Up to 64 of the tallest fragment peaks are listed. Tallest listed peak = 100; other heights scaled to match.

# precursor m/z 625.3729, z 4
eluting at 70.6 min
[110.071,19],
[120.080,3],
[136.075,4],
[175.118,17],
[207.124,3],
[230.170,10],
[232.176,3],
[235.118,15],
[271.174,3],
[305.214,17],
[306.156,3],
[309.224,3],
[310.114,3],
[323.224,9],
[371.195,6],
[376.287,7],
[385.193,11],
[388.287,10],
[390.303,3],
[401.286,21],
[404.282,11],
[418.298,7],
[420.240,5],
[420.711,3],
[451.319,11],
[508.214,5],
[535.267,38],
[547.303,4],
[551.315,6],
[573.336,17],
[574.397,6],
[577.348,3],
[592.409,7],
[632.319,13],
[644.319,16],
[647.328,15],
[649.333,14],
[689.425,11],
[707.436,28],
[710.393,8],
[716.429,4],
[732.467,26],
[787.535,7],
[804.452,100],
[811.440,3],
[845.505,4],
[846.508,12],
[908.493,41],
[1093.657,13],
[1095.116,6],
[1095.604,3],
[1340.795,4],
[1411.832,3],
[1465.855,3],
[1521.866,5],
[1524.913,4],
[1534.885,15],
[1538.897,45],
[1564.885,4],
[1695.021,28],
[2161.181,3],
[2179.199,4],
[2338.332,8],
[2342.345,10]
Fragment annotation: 175.118 y1 | 401.286 y3 | 573.336 y5 | 710.393 y6 | 811.440 y7 | 908.493 y8 | 1340.795 y9 | 1411.832 y10 | 1524.913 y11 | 1695.021 y13 | 418.298 b1 | 574.397 b2 | 689.425 b3 | 804.452 b4 | 271.174 y2-NH3 | 390.303 a1 | 310.114 internal HGD | 508.214 internal PTHGD | 110.071 immonium H | 305.214 cleaved tag
Call: (+304.21)-LRDN(+0.98)GLLAK(+304.21)PTHGDIIR
Certainty: high, 99%
Molecular formula: C98[13C]14H190N28[15N]4O31
Calculated mass: 2497.4626 Da
Error: -0.0 ppm
Share of listed intensity explained: 42%
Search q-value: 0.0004
Organism: Mus musculus
Observed mass: 2497.462 Da
Residues the ladder does not order: G5-L6, G13-D14

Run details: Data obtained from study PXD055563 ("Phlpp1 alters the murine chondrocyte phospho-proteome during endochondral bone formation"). The material is from Mus musculus. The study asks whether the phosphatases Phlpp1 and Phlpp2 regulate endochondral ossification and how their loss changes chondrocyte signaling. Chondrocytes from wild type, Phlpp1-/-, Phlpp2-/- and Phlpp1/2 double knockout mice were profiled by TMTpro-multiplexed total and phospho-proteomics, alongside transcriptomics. The digesting enzyme was trypsin. Source instrument: Orbitrap Fusion Lumos.